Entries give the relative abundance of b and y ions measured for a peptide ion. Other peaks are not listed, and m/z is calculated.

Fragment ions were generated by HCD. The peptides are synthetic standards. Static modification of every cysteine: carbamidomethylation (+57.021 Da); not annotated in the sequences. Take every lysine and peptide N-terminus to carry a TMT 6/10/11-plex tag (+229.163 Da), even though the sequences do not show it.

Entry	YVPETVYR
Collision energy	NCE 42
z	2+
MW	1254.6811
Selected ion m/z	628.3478
    175.119: 25 (y1)
    338.182: 5 (y2)
    393.234: 100 (b1)
    437.251: 10 (y3)
    492.302: 23 (b2)
    538.298: 21 (y4)
    667.341: 3 (y5)
    718.397: 13 (b4)
    764.394: 69 (y6)
    819.445: 26 (b5)
    863.462: 55 (y7)
$$$$

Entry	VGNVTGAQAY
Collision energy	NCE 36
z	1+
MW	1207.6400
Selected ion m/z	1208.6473
    182.081: 3 (y1)
    329.239: 34 (b1)
    386.260: 21 (b2)
    500.303: 100 (b3)
    599.371: 43 (b4)
    700.419: 34 (b5)
    757.441: 49 (b6)
    828.478: 31 (b7)
    956.536: 28 (b8)
    1027.573: 6 (b9)
$$$$

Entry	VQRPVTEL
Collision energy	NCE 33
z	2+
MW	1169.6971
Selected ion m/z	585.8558
    132.102: 9 (y1)
    261.145: 7 (y2)
    329.239: 33 (b1)
    355.729: 3 (b4 2+)
    362.192: 14 (y3)
    405.263: 14 (b5 2+)
    455.787: 17 (b6 2+)
    457.297: 15 (b2)
    520.309: 100 (b7 2+)
    558.313: 19 (y5)
    613.398: 18 (b3)
    714.414: 4 (y6)
    809.519: 2 (b5)
    842.473: 17 (y7)
$$$$

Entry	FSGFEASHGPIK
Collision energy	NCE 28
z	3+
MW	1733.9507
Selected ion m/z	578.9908
    293.710: 5 (y3 2+)
    322.221: 4 (y4 2+)
    376.276: 16 (y1)
    377.239: 1 (b1)
    390.750: 47 (y5 2+)
    434.266: 9 (y6 2+)
    469.785: 13 (y7 2+)
    489.360: 5 (y2)
    521.292: 2 (b3)
    546.769: 46 (b8 2+)
    575.280: 94 (b9 2+)
    586.413: 80 (y3)
    623.806: 1 (b10 2+)
    643.434: 100 (y4)
    668.361: 5 (b4)
    679.867: 3 (y11 2+)
    680.348: 6 (b11 2+)
    780.493: 5 (y5)
    797.403: 15 (b5)
    867.525: 1 (y6)
    868.440: 14 (b6)
    955.472: 43 (b7)
    1092.531: 3 (b8)
$$$$

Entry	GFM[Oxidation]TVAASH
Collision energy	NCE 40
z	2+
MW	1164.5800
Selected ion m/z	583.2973
    156.077: 100 (y1)
    243.109: 34 (y2)
    287.192: 6 (b1)
    314.146: 7 (y3)
    385.183: 6 (y4)
    434.260: 15 (b2)
    581.295: 9 (b3)
    682.343: 19 (b4)
    781.412: 11 (b5)
    852.449: 12 (b6)
    923.486: 7 (b7)
    1010.518: 6 (b8)
$$$$

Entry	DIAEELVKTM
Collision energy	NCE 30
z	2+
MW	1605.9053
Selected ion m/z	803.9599
    345.197: 42 (b1)
    458.281: 30 (b2)
    529.318: 18 (b3)
    608.364: 35 (y3)
    658.361: 24 (b4)
    678.911: 100 (b8 2+)
    707.432: 31 (y4)
    729.434: 73 (b9 2+)
    787.404: 29 (b5)
    820.516: 23 (y5)
    900.488: 23 (b6)
    949.559: 15 (y6)
    999.556: 26 (b7)
    1078.602: 11 (y7)
    1149.639: 29 (y8)
    1262.723: 12 (y9)
$$$$

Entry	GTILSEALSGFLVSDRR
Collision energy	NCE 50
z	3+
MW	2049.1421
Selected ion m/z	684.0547
    166.114: 26 (y2 2+)
    175.119: 67 (y1)
    287.192: 13 (b1)
    331.220: 11 (y2)
    373.219: 1 (y6 2+)
    388.239: 69 (b2)
    475.264: 1 (y8 2+)
    501.323: 100 (b3)
    614.407: 57 (b4)
    701.440: 39 (b5)
    775.420: 2 (y14 2+)
    830.482: 37 (b6)
    901.519: 14 (b7)
    1014.603: 2 (b8)
$$$$

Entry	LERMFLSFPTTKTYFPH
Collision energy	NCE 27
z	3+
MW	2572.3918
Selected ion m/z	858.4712
    156.077: 35 (y1)
    253.130: 100 (y2)
    343.254: 4 (b1)
    400.198: 13 (y3)
    553.815: 4 (b7 2+)
    627.349: 13 (b8 2+)
    660.861: 17 (y9 2+)
    726.400: 4 (b10 2+)
    955.552: 4 (b12 2+)
    1087.608: 17 (b14 2+)
    1161.142: 30 (b15 2+)
    1209.668: 9 (b16 2+)
    1253.691: 4 (b8)
$$$$